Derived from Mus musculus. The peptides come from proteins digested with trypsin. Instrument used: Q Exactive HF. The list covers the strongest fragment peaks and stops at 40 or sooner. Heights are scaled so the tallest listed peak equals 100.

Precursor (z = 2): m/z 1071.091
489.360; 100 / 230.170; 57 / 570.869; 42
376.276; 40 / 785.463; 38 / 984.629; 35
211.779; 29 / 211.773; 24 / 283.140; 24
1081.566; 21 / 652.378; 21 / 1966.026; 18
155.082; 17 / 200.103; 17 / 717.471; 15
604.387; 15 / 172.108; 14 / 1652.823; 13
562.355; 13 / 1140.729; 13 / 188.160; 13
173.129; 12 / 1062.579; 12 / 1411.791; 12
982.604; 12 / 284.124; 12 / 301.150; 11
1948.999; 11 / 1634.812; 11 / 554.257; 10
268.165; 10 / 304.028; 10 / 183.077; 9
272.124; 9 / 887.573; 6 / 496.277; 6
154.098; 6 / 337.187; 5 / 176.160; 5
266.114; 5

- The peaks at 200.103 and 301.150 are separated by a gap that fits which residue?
  The separation is 101.047, consistent with threonine (T) at residue mass 101.048.

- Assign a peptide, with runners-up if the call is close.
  {"QATVGDVNTDRPGLLDLK[TMT6plex]": "confident, 99%"}

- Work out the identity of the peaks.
    376.276 y1+
  489.360 y2+
  604.387 y3+
  717.471 y4+
  887.573 y6+
  984.629 y7+
  1140.729 y8+
  785.463 y12++
  200.103 b2+
  301.150 b3+
  1652.823 b16+
  183.077 b2-NH3+
  283.140 b3-H2O+
  284.124 b3-NH3+
  554.257 b6-H2O+
  1634.812 b16-H2O+
  172.108 a2+
  1062.579 parent-NH3++
  155.082 PG internal
  268.165 PGL internal
  272.124 VGD internal
  496.277 PGLLD internal
  230.170 cleaved tag

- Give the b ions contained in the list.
  b2, b3 and b16.

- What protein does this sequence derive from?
  Acyl-CoA-binding protein (Dbi, P31786), residues 34 to 51.